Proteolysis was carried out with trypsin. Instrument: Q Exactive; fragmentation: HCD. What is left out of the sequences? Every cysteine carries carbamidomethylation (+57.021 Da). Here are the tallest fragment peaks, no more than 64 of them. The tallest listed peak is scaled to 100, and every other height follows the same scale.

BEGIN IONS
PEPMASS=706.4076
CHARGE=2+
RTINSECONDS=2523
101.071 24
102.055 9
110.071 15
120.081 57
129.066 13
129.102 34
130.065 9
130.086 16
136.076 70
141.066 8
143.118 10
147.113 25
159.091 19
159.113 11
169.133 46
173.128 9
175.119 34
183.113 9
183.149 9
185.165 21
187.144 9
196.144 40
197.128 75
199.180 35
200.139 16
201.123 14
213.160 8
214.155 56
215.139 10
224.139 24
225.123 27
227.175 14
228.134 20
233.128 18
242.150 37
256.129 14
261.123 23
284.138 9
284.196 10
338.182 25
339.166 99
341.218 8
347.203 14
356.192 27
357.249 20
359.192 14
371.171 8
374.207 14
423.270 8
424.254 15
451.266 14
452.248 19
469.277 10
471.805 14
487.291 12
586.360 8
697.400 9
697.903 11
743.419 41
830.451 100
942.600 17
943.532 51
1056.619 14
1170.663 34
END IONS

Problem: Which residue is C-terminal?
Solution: Arginine (R).

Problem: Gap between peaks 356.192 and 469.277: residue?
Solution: Observed difference: 113.085. Matching residue: leucine or isoleucine (L/I). Residue mass: 113.084.

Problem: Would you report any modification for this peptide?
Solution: No modifications to list.

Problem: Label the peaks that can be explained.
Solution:
| m/z | ion |
|---|---|
| 175.119 | y1 |
| 347.203 | y3 |
| 743.419 | y6 |
| 830.451 | y7 |
| 943.532 | y8 |
| 1056.619 | y9 |
| 1170.663 | y10 |
| 242.150 | b2 |
| 356.192 | b3 |
| 469.277 | b4 |
| 224.139 | b2-H2O |
| 225.123 | b2-NH3 |
| 338.182 | b3-H2O |
| 339.166 | b3-NH3 |
| 451.266 | b4-H2O |
| 452.248 | b4-NH3 |
| 101.071 | a1 |
| 214.155 | a2 |
| 697.400 | precursor-H2O++ |
| 173.128 | internal IS-CO |
| 183.113 | internal IS-H2O |
| 187.144 | internal IT-CO |
| 197.128 | internal IT-H2O |
| 199.180 | internal LI-CO |
| 200.139 | internal LN-CO |
| 201.123 | internal IS |
| 215.139 | internal IT |
| 227.175 | internal LI |
| 228.134 | internal LN |
| 284.138 | internal PW |
| 341.218 | internal LNL |
| 371.171 | internal SPW |
| 159.091 | immonium W |
| 697.903 | precursor-H2O++ isotope |

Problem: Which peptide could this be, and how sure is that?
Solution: QLNLISPWITAR (near certain)

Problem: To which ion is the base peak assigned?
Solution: The ion observed at m/z 830.451 is y7. It represents the last 7 residues (SPWITAR), charge 1+.

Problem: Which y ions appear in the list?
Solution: y1, y3, y6, y7, y8, y9 and y10.

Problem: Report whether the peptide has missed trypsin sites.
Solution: None were missed.